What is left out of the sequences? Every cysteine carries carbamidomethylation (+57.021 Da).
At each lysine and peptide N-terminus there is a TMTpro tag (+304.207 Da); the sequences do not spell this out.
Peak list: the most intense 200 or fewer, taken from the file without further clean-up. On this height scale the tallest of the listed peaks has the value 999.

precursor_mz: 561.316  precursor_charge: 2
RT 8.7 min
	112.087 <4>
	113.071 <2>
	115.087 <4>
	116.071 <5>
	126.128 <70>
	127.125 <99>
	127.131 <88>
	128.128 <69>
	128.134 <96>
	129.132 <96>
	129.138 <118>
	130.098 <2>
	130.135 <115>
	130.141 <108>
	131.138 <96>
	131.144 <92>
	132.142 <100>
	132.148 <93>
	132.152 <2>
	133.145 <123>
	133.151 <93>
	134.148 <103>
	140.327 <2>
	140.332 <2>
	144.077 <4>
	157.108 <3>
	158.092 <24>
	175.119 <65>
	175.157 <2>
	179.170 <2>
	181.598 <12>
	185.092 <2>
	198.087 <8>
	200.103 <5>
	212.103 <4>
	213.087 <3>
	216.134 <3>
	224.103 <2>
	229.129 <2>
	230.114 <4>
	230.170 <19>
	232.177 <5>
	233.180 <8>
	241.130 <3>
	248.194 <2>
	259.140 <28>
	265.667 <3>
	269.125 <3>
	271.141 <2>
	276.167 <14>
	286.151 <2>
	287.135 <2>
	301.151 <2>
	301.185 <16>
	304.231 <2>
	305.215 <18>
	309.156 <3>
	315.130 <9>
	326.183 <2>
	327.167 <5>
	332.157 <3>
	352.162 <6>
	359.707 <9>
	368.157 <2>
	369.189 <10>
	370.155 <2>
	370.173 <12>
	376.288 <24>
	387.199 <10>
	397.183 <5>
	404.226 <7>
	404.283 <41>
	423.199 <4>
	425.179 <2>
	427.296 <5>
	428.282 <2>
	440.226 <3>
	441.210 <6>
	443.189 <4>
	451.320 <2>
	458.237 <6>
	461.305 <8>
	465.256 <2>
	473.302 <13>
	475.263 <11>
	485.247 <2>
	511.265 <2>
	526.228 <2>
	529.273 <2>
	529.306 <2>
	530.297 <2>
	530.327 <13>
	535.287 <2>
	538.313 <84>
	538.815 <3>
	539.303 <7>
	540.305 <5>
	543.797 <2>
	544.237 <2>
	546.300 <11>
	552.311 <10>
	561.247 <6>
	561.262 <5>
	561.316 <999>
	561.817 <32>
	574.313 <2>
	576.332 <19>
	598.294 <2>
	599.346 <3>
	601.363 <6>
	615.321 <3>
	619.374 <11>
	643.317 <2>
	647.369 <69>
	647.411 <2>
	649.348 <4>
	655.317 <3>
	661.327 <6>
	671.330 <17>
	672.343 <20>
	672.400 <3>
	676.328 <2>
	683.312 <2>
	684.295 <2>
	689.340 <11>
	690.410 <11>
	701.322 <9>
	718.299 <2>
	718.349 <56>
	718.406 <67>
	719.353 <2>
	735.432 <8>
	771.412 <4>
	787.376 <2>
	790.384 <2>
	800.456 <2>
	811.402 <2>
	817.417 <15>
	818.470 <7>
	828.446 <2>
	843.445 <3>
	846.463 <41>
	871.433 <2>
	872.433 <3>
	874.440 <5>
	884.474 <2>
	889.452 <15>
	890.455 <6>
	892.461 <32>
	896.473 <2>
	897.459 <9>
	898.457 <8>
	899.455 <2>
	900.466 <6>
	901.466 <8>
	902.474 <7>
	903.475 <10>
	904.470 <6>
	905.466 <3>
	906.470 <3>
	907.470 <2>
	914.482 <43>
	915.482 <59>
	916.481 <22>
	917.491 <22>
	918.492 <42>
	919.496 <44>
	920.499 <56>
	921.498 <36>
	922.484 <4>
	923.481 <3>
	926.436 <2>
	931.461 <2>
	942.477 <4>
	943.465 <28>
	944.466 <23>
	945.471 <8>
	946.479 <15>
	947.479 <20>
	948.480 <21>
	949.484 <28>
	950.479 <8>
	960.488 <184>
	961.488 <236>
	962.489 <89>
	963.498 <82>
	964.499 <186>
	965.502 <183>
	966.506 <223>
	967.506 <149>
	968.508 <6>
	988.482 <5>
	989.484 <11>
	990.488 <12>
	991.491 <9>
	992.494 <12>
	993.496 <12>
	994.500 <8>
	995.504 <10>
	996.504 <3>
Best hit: VGS(+27.99)AAQTR
Confidence: 90%
Molecular formula: C40[13C]7H81N13[15N]2O16
Matched intensity: 56%
Bond coverage: 7 of 7
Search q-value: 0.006
Source protein: ATP synthase F(1) complex subunit alpha, mitochondrial (Atp5f1a, Q03265)
Protein positions: 417-424
Order not shown by the fragments: none
Peak annotations: immonium R-NH3 112.087; tag reporter 126.128; tag reporter 127.125; tag reporter 127.131; tag reporter 128.128; tag reporter 128.134; tag reporter 129.132; tag reporter 129.138; tag reporter 130.135; tag reporter 130.141; tag reporter 131.138; tag reporter 131.144; tag reporter 132.142; tag reporter 132.148; tag reporter 132.152; tag reporter 133.145; tag reporter 133.151; tag reporter 134.148; y1-H2O 157.108; y1-NH3 158.092; y1 175.119; y4-H2O++ 229.129; y2-NH3 259.140; internal AAQ 271.141; y2 276.167; internal AQT 301.151; tag ion 305.215; internal GS(+27.99)AA 315.130; a1 376.288; y3-NH3 387.199; y3 404.226; b1 404.283; y4-NH3 458.237; b2 461.305; y4 475.263; y5-NH3 529.273; y5 546.300; p-H2O++ 552.311; p++ 561.316; p++ isotope 561.817; b3 576.332; a4 619.374; y6-H2O 643.317; b4 647.369; y6 661.327; a5 690.410; y7-NH3 701.322; y7 718.349; b5 718.406; y7 isotope 719.353; a6 818.470; b6-H2O 828.446; b6 846.463

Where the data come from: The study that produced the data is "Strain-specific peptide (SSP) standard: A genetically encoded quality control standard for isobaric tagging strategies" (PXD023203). Sample origin: Mus musculus. The sample: material: liver; mixed channels: liver from 8 mouse strains (129S1/SvImJ, A/J, C57BL/6J, CAST/EiJ, NOD/ShiLtJ, NZO/HlLtJ, PWK/PhJ, WSB/EiJ). Enzymatic digestion was performed using trypsin. MS instrument: Orbitrap Eclipse | fragmentation: HCD.